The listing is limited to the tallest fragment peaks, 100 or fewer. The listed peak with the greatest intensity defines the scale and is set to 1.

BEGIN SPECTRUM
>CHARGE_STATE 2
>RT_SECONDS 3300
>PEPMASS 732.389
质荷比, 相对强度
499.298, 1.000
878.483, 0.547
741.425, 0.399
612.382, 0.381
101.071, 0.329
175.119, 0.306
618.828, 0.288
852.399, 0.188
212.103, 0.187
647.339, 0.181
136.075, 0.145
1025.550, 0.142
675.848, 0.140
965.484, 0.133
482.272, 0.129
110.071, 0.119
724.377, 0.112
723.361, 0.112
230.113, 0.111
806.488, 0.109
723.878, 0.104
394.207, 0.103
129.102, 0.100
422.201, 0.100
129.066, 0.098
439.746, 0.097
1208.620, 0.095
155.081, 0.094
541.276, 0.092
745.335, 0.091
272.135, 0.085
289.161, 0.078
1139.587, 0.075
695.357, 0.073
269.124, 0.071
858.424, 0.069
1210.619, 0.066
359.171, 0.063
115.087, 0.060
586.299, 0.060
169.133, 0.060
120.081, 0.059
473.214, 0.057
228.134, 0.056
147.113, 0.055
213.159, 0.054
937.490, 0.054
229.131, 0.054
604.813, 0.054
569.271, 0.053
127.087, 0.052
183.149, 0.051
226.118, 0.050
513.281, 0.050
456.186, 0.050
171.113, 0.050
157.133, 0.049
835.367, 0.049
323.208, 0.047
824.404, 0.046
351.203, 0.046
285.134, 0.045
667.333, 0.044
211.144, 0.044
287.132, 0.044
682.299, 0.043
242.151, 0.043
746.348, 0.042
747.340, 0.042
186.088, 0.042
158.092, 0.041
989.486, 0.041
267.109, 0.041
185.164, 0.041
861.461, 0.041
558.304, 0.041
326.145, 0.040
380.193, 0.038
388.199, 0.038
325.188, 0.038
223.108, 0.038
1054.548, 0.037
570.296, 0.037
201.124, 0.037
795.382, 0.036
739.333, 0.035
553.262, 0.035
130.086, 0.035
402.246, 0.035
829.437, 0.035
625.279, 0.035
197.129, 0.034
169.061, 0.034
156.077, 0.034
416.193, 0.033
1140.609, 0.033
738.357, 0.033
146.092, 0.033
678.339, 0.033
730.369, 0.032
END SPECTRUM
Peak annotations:
mz,ion
175.12,y1 +R
289.16,y2 +N
402.25,y3 +I
499.30,y4 +P
612.38,y5 +I
741.43,y6 +E
878.48,y7 +H
439.75,y7++
1025.55,y8 +F
513.28,y8++
1139.59,y9 +N
570.30,y9++
618.83,y10++ +P
647.34,y11++ +G
675.85,y12++ +G
171.11,b2 +LG
228.13,b3 +G
325.19,b4 +P
586.30,b6 +NF
723.36,b7 +H
852.40,b8 +E
965.48,b9 +I
158.09,y1-NH3
272.14,y2-NH3
482.27,y4-NH3
861.46,y7-NH3
667.33,y12-NH3++
422.20,b5-NH3
569.27,b6-NH3
835.37,b8-NH3
558.30,a6
695.36,a7
824.40,a8
937.49,a9
723.88,p-NH3++
127.09,int. GP-CO
155.08,int. GP
183.15,int. IP-CO
211.14,int. IP
212.10,int. PN
267.11,int. HE
269.12,int. GPN
285.13,int. FH
326.15,int. GGPN
359.17,int. PNF
380.19,int. HEI
416.19,int. GPNF
738.36,int. PNFHEI
110.07,imm(H)
120.08,imm(F)
724.38,p-NH3++ iso1
Candidate: LGGPNFHEIPINR, very strong
Modified residues: none | Calculated mass: 1462.7681 Da | Matched intensity: 68% | Cleavages seen: 12 of 12 | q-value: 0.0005 | Observed mass: 1462.763 Da

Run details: Protein cleavage by trypsin. Instrument: Q Exactive HF (fragmentation by HCD).